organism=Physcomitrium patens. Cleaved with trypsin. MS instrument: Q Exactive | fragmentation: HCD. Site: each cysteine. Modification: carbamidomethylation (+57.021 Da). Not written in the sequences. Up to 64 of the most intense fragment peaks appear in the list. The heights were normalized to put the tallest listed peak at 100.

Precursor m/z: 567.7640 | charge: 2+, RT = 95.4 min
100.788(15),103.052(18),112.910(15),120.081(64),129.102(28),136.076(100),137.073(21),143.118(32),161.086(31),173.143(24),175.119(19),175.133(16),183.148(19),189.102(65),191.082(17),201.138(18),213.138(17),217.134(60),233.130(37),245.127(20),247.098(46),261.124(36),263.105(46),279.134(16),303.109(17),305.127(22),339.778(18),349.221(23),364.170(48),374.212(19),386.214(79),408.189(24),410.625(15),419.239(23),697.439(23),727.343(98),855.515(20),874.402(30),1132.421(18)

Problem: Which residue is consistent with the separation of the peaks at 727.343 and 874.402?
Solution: The match is phenylalanine (F): gap 147.059, residue mass 147.068.

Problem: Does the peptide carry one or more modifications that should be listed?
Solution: No modification to report.

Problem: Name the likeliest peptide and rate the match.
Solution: YPFPEDPNR [high, 90%]

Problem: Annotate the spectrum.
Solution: y_1 +R 175.119; y_3 +PN 386.214; y_6 +PED 727.343; y_6(2+) 364.170; y_7 +F 874.402; b_2 +YP 261.124; b_3 +F 408.189; a_2 233.130; int(PF-CO) 217.134; int(PF) 245.127; Imm-F 120.081; Imm-Y 136.076

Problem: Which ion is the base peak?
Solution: m/z 136.076: Imm-Y, the immonium ion of tyrosine.